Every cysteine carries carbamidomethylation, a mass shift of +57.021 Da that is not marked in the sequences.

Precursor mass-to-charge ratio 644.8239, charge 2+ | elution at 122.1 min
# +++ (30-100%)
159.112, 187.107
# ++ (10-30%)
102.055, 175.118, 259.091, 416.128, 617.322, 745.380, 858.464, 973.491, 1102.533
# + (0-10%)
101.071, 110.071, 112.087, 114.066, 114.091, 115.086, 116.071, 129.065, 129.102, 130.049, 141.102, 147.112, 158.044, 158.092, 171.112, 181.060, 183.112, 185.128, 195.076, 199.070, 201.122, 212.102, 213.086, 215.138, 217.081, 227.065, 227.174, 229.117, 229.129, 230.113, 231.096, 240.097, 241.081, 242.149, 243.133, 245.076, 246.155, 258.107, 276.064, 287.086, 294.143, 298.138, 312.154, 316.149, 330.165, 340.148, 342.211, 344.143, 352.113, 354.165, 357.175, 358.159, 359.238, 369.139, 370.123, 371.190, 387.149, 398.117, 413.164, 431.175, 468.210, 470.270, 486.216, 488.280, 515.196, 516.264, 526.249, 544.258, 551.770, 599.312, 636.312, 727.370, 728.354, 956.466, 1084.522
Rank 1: SVEDIQEELAR - 0.99
Mods: none
Chemical formula: C53H89N15O22
Calculated monoisotopic mass: 1287.6307 Da
Intensity explained: 83%
Marked peaks:
mz,ion
101.071,imm(Q)
102.055,imm(E)
112.087,imm(R-NH3)
158.092,y1-NH3
159.112,a2
175.118,y1
185.128,internal LA
187.107,b2
201.122,internal VE-CO
215.138,internal EL-CO
217.081,internal ED-CO
227.065,internal ED-H2O
229.117,internal VE
229.129,y2-NH3
230.113,internal QE-CO
231.096,internal EE-CO
240.097,internal QE-H2O
241.081,internal EE-H2O
242.149,internal IQ
243.133,internal EL
245.076,internal ED
246.155,y2
258.107,internal QE
259.091,internal EE
298.138,b3-H2O
316.149,b3
340.148,internal EDI-H2O
342.211,y3-NH3
344.143,internal VED
357.175,internal DIQ
358.159,internal EDI
359.238,y3
369.139,internal QEE-H2O
371.190,internal IQE
387.149,internal QEE
413.164,b4-H2O
431.175,b4
470.270,y4-H2O
486.216,internal EDIQ
488.280,y4
516.264,a5
526.249,b5-H2O
544.258,b5
551.770,y9 2+
599.312,y5-H2O
617.322,y5
636.312,precursor-NH3 2+
727.370,y6-H2O
728.354,y6-NH3
745.380,y6
858.464,y7
956.466,y8-NH3
973.491,y8
1084.522,y9-H2O
1102.533,y9

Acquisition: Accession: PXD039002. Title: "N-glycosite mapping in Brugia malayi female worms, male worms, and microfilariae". Species: Brugia malayi. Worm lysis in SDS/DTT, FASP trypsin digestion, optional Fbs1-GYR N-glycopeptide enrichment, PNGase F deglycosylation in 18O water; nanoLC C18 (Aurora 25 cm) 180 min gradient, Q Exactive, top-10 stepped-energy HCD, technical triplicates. Experimental condition: material: whole worms; time: adult male; treatment: PNGase F deglycosylation in 18O water; extract: total tryptic peptides (no enrichment). The digestion used trypsin. The instrument used was Q Exactive.